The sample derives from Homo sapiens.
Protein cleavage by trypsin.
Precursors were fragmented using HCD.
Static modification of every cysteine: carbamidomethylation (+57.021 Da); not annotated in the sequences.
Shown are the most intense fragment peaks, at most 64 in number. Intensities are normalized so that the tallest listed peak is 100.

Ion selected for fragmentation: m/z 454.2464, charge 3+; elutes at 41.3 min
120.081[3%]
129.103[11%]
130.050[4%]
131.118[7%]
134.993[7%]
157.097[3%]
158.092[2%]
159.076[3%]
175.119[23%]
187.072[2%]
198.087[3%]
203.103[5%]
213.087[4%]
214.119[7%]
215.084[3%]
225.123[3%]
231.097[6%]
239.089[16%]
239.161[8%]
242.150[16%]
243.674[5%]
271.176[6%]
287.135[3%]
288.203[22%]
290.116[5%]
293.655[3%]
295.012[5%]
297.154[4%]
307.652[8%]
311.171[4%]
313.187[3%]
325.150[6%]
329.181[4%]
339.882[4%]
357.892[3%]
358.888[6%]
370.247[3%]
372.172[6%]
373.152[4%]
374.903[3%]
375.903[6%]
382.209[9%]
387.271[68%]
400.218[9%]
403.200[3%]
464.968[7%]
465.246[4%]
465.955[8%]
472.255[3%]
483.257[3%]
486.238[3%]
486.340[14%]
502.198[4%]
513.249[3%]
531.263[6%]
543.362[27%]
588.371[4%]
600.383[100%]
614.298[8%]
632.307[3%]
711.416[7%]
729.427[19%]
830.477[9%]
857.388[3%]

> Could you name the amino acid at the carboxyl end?
R, that is, arginine.

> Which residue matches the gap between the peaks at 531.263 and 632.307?
The two peaks differ by 101.044; this matches threonine (T), residue mass 101.048.

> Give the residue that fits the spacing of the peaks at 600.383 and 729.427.
With a residue mass of 129.043, glutamate (E) matches the gap of 129.044.

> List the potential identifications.
1. LQSAMTEGGVVLR - 0.99

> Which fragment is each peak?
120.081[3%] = n/a
129.103[11%] = internal-GV-28
130.050[4%] = n/a
131.118[7%] = n/a
134.993[7%] = n/a
157.097[3%] = internal-GV
158.092[2%] = y1-17
159.076[3%] = internal-SA
175.119[23%] = y1
187.072[2%] = internal-EG
198.087[3%] = n/a
203.103[5%] = internal-TE-28
213.087[4%] = internal-TE-18
214.119[7%] = internal-GGV
215.084[3%] = n/a
225.123[3%] = b2-17
231.097[6%] = internal-TE
239.089[16%] = n/a
239.161[8%] = n/a
242.150[16%] = b2
243.674[5%] = y4^2+
271.176[6%] = y2-17
287.135[3%] = internal-QSA
288.203[22%] = y2
290.116[5%] = internal-SAM
293.655[3%] = n/a
295.012[5%] = n/a
297.154[4%] = n/a
307.652[8%] = n/a
311.171[4%] = b3-18
313.187[3%] = internal-GGVV
325.150[6%] = n/a
329.181[4%] = b3
339.882[4%] = n/a
357.892[3%] = n/a
358.888[6%] = n/a
370.247[3%] = y3-17
372.172[6%] = n/a
373.152[4%] = n/a
374.903[3%] = n/a
375.903[6%] = n/a
382.209[9%] = b4-18
387.271[68%] = y3
400.218[9%] = b4
403.200[3%] = n/a
464.968[7%] = n/a
465.246[4%] = n/a
465.955[8%] = n/a
472.255[3%] = y9-18^2+
483.257[3%] = n/a
486.238[3%] = n/a
486.340[14%] = y4
502.198[4%] = n/a
513.249[3%] = b5-18
531.263[6%] = b5
543.362[27%] = y5
588.371[4%] = n/a
600.383[100%] = y6
614.298[8%] = b6-18
632.307[3%] = b6
711.416[7%] = y7-18
729.427[19%] = y7
830.477[9%] = y8
857.388[3%] = b9-18

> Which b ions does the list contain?
b2, b3, b4, b5 and b6.

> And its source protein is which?
Large ribosomal subunit protein uL18m (MRPL18, Q9H0U6), residues 161 to 173.

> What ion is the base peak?
Ion y6 is the peak at m/z 600.383: the last 6 residues (GGVVLR), charge 1+.